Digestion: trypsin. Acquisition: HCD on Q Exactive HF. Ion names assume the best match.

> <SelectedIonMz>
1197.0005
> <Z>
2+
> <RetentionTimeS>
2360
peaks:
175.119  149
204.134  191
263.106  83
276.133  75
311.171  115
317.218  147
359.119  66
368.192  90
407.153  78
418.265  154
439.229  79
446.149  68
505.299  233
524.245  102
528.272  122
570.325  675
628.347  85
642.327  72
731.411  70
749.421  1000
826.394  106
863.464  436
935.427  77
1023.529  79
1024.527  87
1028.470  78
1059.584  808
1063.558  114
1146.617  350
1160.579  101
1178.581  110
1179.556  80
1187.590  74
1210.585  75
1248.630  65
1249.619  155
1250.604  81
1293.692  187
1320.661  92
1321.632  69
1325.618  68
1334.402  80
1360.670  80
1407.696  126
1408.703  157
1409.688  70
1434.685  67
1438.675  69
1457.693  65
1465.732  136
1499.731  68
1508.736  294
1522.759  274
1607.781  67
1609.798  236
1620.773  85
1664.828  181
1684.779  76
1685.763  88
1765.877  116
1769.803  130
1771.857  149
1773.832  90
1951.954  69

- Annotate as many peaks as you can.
  y2 (204.134), int(PVN) (311.171), y3 (317.218), b4-18 (359.119), int(GDFS) (407.153), y4 (418.265), b5-18 (446.149), y5 (505.299), int(PVNPFS) (642.327), y7-18 (731.411), y7 (749.421), y8 (863.464), y10 (1059.584), y11 (1146.617), y12 (1293.692), y13 (1408.703), y14 (1465.732), y15 (1522.759), y16 (1609.798), y17 (1769.803)

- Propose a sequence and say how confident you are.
  DSSSSC[Carbamidomethyl]C[Carbamidomethyl]SGGDFSPVNPFSTLGK
Reliability: 99%